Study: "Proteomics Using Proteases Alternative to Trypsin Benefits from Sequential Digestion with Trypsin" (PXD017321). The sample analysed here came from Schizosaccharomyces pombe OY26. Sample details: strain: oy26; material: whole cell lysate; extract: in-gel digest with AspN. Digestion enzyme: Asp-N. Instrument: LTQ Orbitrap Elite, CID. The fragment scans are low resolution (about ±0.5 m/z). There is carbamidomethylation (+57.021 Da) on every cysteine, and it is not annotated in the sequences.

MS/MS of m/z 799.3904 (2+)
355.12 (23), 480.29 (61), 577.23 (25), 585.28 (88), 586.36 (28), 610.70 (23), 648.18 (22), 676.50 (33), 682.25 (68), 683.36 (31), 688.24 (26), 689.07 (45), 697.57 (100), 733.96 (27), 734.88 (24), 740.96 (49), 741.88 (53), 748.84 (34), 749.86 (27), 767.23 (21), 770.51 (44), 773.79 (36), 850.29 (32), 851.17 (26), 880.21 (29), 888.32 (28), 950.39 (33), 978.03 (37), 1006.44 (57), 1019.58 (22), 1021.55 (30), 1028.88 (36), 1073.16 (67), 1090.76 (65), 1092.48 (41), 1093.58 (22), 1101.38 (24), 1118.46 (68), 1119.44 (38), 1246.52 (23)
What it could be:
  DMMKAAENQVKFSV | 99%
Modifications: none
Formula: C68H112N18O22S2
Share of listed intensity explained: 35%
Bonds covered: 9 of 13
Observed mass: 1596.766 Da
Stretches of unproven order: E7-V10, F12-S13
Matched peaks:
mz,ion
480.29,y4+
950.39,y8+
1021.55,y9+
1092.48,y10+
610.70,y11++
676.50,y12++
741.88,y13++
577.23,b5+
648.18,b6+
1118.46,b10+
1246.52,b11+
740.96,b13++
1101.38,b10-NH3+
1093.58,y10+ isotope
1119.44,b10+ isotope